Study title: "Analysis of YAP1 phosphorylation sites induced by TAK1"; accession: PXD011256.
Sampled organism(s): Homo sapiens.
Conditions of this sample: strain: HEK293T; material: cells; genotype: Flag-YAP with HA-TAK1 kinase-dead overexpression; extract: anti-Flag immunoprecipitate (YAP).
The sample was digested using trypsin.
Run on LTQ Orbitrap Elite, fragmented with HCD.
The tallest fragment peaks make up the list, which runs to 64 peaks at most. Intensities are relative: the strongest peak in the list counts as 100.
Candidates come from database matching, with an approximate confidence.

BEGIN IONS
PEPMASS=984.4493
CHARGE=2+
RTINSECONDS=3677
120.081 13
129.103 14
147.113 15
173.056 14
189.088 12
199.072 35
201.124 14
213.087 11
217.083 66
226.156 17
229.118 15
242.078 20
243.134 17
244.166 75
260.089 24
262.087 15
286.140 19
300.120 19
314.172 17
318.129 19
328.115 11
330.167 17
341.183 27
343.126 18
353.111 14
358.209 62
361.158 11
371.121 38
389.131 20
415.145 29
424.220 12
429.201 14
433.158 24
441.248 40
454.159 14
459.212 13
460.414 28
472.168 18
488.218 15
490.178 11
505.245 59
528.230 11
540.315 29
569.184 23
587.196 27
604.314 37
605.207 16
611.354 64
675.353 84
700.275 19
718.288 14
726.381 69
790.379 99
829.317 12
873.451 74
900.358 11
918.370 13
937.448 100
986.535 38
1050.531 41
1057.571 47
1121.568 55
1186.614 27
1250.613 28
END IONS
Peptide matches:
* GDSETDLEALFN[+0.9840]AVM[+15.9949]NPK - 99%
Molecular formula: C83H130N20O33S
Precursor error: +0.5 ppm
Intensity explained: 91%
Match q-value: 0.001
Protein: Transcriptional coactivator YAP1 (YAP1, P46937)
Order taken from the database: G1-D2
Peak assignments:
147.113  y1
244.166  y2
358.209  y3
505.245  y4
604.314  y5
675.353  y6
790.379  y7
937.448  y8
1050.531  y9
1121.568  y10
1250.613  y11
173.056  b2
260.089  b3
389.131  b4
490.178  b5
605.207  b6
718.288  b7
918.370  b9
129.103  y1-H2O
226.156  y2-H2O
341.183  y3-NH3
441.248  y4-CH4SO
488.218  y4-NH3
540.315  y5-CH4SO
611.354  y6-CH4SO
726.381  y7-CH4SO
873.451  y8-CH4SO
986.535  y9-CH4SO
1057.571  y10-CH4SO
1186.614  y11-CH4SO
242.078  b3-H2O
371.121  b4-H2O
472.168  b5-H2O
587.196  b6-H2O
700.275  b7-H2O
829.317  b8-H2O
900.358  b9-H2O
189.088  SE-CO internal
199.072  SE-H2O internal
201.124  DL-CO internal
217.083  SE internal
229.118  DL internal
243.134  LE internal
262.087  M[+15.9949]N internal
286.140  N[+0.9840]AV internal
300.120  SET-H2O internal
314.172  LEA internal
318.129  SET internal
330.167  TDL internal
361.158  VM[+15.9949]N internal
429.201  DLEA internal
433.158  DSET internal
459.212  ETDL internal
120.081  Imm-F